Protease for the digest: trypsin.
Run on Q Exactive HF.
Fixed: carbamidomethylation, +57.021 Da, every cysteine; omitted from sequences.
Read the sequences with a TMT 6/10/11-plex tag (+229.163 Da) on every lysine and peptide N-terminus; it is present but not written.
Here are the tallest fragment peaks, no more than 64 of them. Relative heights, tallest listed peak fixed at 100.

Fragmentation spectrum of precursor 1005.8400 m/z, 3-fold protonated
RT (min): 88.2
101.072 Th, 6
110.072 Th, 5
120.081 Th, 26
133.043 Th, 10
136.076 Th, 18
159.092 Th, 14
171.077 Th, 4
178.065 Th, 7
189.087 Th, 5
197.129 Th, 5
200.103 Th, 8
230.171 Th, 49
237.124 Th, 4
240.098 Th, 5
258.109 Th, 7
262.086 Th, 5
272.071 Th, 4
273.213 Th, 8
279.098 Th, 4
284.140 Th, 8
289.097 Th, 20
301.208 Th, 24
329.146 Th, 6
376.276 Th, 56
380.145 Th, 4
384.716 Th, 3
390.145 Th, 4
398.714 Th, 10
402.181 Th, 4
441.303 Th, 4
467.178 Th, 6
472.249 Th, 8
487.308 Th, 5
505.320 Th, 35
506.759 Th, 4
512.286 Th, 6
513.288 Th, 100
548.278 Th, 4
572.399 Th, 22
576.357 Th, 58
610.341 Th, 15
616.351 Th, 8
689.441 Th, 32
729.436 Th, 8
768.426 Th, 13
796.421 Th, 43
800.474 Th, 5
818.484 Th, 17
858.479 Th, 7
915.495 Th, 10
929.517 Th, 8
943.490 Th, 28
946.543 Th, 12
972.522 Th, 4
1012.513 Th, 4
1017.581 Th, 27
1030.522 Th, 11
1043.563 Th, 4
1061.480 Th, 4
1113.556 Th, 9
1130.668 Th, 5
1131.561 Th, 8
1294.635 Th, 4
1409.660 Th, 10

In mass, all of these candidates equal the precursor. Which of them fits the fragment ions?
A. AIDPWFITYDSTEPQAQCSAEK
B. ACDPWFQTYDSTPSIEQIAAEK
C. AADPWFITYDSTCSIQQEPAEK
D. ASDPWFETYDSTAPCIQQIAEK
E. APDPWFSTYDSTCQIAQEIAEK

(E)

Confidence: 0.99
Ion assignments: 376.276: y1 | 505.320: y2 | 576.357: y3 | 689.441: y4 | 818.484: y5 | 946.543: y6 | 1017.581: y7 | 1130.668: y8 | 301.208: b1 | 513.288: b3 | 610.341: b4 | 796.421: b5 | 943.490: b6 | 1030.522: b7 | 1131.561: b8 | 1294.635: b9 | 1409.660: b10 | 487.308: y2-18 | 800.474: y5-18 | 929.517: y6-17 | 1012.513: b7-18 | 1113.556: b8-18 | 273.213: a1 | 768.426: a5 | 915.495: a6 | 171.077: int(ST-18) | 189.087: int(ST) | 200.103: int(AQ) | 240.098: int(QE-18) | 258.109: int(QE) | 262.086: int(TC) | 279.098: int(YD) | 284.140: int(PW) | 289.097: int(CQ) | 329.146: int(AQE) | 380.145: int(TYD) | 390.145: int(TCQ) | 402.181: int(CQI) | 467.178: int(STYD) | 101.072: imm Q | 120.081: imm F | 133.043: imm C(cam) | 136.076: imm Y | 159.092: imm W | 230.171: cleaved tag
Likely co-fragmented peptide: DVTALENATVTFEVSVSHDTVPVK, 3+, precursor 1006.22. Ions: 572.399: y3 | 616.351: b4 | 729.436: b5 | 858.479: b6 | 972.522: b7 | 1043.563: b8